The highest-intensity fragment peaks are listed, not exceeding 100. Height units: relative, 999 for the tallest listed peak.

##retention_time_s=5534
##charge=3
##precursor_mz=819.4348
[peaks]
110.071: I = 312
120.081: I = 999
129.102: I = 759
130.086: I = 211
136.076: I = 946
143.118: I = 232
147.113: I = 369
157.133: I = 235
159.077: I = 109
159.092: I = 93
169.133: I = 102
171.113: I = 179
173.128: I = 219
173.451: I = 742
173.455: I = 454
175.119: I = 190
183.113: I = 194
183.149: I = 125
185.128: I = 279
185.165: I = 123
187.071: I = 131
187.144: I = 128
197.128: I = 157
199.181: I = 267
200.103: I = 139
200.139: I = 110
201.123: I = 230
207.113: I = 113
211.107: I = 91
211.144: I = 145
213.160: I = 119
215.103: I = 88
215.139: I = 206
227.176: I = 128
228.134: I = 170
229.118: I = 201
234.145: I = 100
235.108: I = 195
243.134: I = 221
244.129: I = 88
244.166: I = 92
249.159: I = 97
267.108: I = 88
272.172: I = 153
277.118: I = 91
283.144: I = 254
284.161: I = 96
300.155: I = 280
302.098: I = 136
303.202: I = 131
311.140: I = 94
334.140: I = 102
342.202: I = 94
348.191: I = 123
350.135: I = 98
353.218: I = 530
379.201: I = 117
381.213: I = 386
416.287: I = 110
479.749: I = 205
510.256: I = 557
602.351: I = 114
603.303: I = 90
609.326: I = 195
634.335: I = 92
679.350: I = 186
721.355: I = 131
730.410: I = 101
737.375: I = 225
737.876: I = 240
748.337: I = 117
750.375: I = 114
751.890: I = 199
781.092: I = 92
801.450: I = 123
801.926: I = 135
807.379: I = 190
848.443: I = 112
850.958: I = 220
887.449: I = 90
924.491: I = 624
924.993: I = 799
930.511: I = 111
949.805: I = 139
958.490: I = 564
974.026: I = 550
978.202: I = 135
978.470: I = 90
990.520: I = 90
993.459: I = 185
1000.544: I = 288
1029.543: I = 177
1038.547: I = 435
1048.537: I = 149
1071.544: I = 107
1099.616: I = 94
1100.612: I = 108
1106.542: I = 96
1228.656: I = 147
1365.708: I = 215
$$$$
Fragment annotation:
* 120.08 = F immonium
* 924.99 = y(17)++ iso1
* 129.10 = y(1)-H2O
* 924.49 = y(17)++
* 510.26 = b(5)
* 974.03 = y(18)++
* 353.22 = a(4)
* 1038.55 = y(19)++
* 381.21 = b(4)
* 147.11 = y(1)
* 110.07 = H immonium
* 1000.54 = y(10)
* 300.16 = internal GLE
* 850.96 = y(16)++
* 1365.71 = y(13)
* 130.09 = y(1)-NH3
* 751.89 = y(14)++
* 609.33 = b(6)
* 183.11 = a(2)
* 679.35 = b(12)++
* 1029.54 = y(19)-H2O++
* 1228.66 = b(11)
* 303.20 = y(3)
* 801.45 = y(8)
* 602.35 = y(6)
* 416.29 = y(4)
* 1100.61 = y(11) iso1
* 730.41 = y(7)
* 1099.62 = y(11)
* 342.20 = internal LEV
* 211.11 = b(2)
Putative IDs:
1. [Gln->pyro-Glu]-QVGLEVFVVHHEVAQAQGEIGVK 99%
PTMs: cyclisation to pyroglutamate on the N-terminus
Mass error: -1.4 ppm
Bond coverage: 16 of 22
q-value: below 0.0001
Measured neutral mass: 2455.283 Da
Probably co-isolated: SFLALLWNGLSM[Oxidation]NR, 2+, precursor 819.43. Ions: y(1) 175.12, b(2) 235.11, b(3) 348.19, y(7) 807.38, y(8) 993.46, y(9) 1106.54

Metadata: The study's record names Sulfurospirillum multivorans and Sulfurospirillum cavolei NBRC 109482. Sample details: material: cells; extract: crude extract, short SDS gel cleanup. The digesting enzyme was trypsin. Fragmentation by HCD; spectra measured on Orbitrap Fusion.